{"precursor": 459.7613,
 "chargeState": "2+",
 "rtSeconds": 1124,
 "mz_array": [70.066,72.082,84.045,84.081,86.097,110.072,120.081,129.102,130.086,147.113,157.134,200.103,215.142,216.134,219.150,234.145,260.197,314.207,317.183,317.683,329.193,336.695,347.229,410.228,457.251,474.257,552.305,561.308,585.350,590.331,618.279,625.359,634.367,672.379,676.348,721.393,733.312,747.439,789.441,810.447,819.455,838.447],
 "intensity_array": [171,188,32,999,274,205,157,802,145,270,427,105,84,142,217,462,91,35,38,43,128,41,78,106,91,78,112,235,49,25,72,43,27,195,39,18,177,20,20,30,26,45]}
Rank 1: VFSKQPGR (confident, 99%)
Precursor mass error: -0.3 ppm; Share of listed intensity explained: 37%; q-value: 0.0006; Species: Mus musculus; Measured neutral mass: 917.508 Da; Order not fixed by the main ion series: P6-R8
Assigned peaks:
84.08 imm. K-NH3
219.15 a2+
672.38 y6+
72.08 imm. V
70.07 imm. P
120.08 imm. F
329.19 y3+
410.23 y7++
457.25 y4+
585.35 y5+
336.70 y6++
84.05 imm. Q-NH3
819.46 y7+
590.33 b5+

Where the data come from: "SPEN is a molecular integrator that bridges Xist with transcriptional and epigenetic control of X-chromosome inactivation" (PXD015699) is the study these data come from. The sample under study is from Mus musculus. Cleavage enzyme: trypsin. Which instrument and fragmentation? Q Exactive HF-X and HCD.